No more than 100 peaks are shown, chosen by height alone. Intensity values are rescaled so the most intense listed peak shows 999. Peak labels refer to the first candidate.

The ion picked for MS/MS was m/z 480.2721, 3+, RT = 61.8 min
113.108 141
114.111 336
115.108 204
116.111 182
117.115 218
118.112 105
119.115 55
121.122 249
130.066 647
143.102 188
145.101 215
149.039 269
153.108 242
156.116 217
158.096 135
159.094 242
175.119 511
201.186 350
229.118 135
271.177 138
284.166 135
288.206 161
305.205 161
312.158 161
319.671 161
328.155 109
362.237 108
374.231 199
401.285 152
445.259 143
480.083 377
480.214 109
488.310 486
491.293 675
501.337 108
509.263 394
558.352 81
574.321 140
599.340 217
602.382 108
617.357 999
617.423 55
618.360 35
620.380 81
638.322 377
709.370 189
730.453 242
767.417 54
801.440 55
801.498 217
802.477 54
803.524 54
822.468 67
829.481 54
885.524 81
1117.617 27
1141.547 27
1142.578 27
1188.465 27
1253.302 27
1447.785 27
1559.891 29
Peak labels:
m/z 113.11: reporter
m/z 114.11: reporter
m/z 115.11: reporter
m/z 116.11: reporter
m/z 117.12: reporter
m/z 118.11: reporter
m/z 119.12: reporter
m/z 121.12: reporter
m/z 158.10: y(1)-NH3+
m/z 159.09: imm. W
m/z 175.12: y(1)+
m/z 271.18: y(2)-NH3+
m/z 288.21: y(2)+
m/z 401.29: y(3)+
m/z 488.31: y(4)+
m/z 491.29: b(1)+
m/z 599.34: y(5)-H2O+
m/z 617.36: y(5)+
m/z 618.36: y(5)+ iso1
m/z 638.32: b(2)+
m/z 709.37: b(3)+
m/z 730.45: y(6)+
m/z 801.50: y(7)+
Peptide: [iTRAQ8plex]-WM[Oxidation]ALESILR [almost certain, 99%]
Elemental formula: C58[13C]7H107N16[15N]O17S | Calculated mass: 1437.7957 Da | Precursor mass error: -0.8 ppm | Protein match: Receptor tyrosine-protein kinase erbB-2 (ERBB2, P04626) | Organism: Homo sapiens | Observed mass: 1437.794 Da | Order not fixed by the main ion series: none

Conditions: Sample from Homo sapiens. The study examines how the proteome of the human lung adenocarcinoma cell line Calu-3 changes on SARS-CoV-2 infection. Infection was done with and without calpeptin, a cysteine protease inhibitor that acts on the viral protease Mpro and on host cathepsin L and calpain. Each sample was fractionated, apparently by cation exchange, and the fractions were analysed by LC-MS/MS. Experimental condition: strain: Calu-3; material: cells. Digested with trypsin. Instrument: TripleTOF 5600.